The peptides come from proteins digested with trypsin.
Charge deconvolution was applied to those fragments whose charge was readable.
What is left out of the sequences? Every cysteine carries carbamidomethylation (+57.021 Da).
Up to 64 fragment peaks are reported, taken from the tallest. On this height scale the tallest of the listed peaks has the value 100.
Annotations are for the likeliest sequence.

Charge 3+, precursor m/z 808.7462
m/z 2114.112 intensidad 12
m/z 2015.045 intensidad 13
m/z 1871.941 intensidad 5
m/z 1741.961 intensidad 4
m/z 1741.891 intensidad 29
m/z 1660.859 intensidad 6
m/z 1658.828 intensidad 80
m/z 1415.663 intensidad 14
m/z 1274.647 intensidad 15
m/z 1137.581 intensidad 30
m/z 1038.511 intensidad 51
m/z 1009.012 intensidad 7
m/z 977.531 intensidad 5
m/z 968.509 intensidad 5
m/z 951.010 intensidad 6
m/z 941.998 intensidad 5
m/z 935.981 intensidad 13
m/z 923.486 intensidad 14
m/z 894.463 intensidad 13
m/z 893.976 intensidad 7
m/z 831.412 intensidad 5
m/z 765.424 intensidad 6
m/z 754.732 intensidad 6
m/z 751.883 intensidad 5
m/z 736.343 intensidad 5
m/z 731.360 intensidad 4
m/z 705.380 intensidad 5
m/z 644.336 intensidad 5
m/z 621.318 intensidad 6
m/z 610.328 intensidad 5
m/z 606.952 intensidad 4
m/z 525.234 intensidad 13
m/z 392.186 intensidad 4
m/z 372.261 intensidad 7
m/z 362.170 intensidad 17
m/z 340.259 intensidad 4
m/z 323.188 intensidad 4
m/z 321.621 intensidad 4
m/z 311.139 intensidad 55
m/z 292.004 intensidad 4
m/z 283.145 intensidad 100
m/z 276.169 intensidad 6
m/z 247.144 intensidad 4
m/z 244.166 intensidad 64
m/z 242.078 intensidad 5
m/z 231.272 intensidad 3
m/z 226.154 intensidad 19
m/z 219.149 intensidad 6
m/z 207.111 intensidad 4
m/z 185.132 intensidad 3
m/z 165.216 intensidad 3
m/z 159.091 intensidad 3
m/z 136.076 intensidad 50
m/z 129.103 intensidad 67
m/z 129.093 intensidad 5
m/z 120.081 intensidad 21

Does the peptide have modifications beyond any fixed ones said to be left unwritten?
Nope.

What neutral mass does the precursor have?
It comes to 2423.217 Da, via (m/z − 1.00728) × 3.

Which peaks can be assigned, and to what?
120.081 (Imm-F), 129.103 (y(1)-H2O), 136.076 (Imm-Y), 159.091 (Imm-W), 219.149 (int FV-CO), 226.154 (y(2)-H2O), 244.166 (y(2)), 247.144 (int FV), 283.145 (a(2)), 311.139 (b(2)), 362.170 (int FVD), 372.261 (y(3)), 525.234 (b(4)), 621.318 (int PTWHV), 644.336 (b(10)^2+), 736.343 (int PTWHVD), 893.976 (y(15)^2+), 923.486 (y(8)), 941.998 (y(16)-NH3^2+), 1038.511 (y(9)), 1137.581 (y(10)), 1274.647 (y(11)), 1658.828 (y(14)), 2015.045 (y(17)), 2114.112 (y(18))

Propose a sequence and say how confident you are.
#1 YFVDLKPTWHVDSTESFKPK, high, 99%

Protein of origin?
Mitochondrial-processing peptidase subunit alpha (LOC113492601, A0A7E5VCE4, Trichoplusia ni), residues 278 to 297.

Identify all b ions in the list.
b2, b4 and b10.

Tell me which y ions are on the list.
y2, y3, y8, y9, y10, y11, y14, y15, y17 and y18.